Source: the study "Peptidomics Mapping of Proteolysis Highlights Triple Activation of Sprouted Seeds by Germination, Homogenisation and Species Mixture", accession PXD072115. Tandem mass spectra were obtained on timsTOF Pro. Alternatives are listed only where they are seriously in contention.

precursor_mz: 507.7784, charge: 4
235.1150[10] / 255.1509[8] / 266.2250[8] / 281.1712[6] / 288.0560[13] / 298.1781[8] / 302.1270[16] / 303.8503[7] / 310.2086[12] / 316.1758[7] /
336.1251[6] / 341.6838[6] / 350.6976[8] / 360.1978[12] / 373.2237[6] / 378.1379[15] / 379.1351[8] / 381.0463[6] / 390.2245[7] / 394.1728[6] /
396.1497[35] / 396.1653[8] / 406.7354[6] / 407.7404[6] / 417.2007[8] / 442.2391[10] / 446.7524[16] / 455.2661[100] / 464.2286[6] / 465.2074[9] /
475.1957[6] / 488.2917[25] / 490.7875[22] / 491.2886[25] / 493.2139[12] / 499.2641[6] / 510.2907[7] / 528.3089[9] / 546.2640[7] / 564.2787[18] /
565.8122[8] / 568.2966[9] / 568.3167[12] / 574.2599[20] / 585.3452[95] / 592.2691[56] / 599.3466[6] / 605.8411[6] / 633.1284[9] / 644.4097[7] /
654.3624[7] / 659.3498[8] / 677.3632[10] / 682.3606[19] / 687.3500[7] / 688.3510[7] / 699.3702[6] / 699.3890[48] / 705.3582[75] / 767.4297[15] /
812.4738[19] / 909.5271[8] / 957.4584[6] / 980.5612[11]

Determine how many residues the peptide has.
It contains 18 residues.

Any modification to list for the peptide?
The answer is no.

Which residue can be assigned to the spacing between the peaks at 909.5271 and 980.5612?
The step is 71.0341; alanine (A) has residue mass 71.0371 and matches it.

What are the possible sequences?
EEHPVLLTEAPLNPKANR
Confidence: 0.99

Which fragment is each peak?
| m/z | ion |
|---|---|
| 303.8503 | y8^3 |
| 341.6838 | y6-NH3^2 |
| 360.1978 | y3 |
| 378.1379 | b3-H2O |
| 396.1497 | b3 |
| 406.7354 | y7^2 |
| 446.7524 | y8-NH3^2 |
| 455.2661 | y8^2 |
| 465.2074 | a4 |
| 475.1957 | b4-H2O |
| 488.2917 | y4 |
| 490.7875 | y9^2 |
| 491.2886 | y9^2 iso1 |
| 493.2139 | b4 |
| 564.2787 | a5 |
| 568.3167 | y5-NH3 |
| 574.2599 | b5-H2O |
| 585.3452 | y5 |
| 592.2691 | b5 |
| 605.8411 | y11^2 |
| 677.3632 | a6 |
| 682.3606 | y6-NH3 |
| 687.3500 | b6-H2O |
| 699.3890 | y6 |
| 705.3582 | b6 |
| 812.4738 | y7 |
| 909.5271 | y8 |
| 980.5612 | y9 |

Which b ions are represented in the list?
b3, b4, b5 and b6.

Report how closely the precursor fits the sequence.
A theoretical m/z of 507.7773 puts the error at +2.2 ppm.

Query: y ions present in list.
y3, y4, y5, y6, y7, y8, y9 and y11.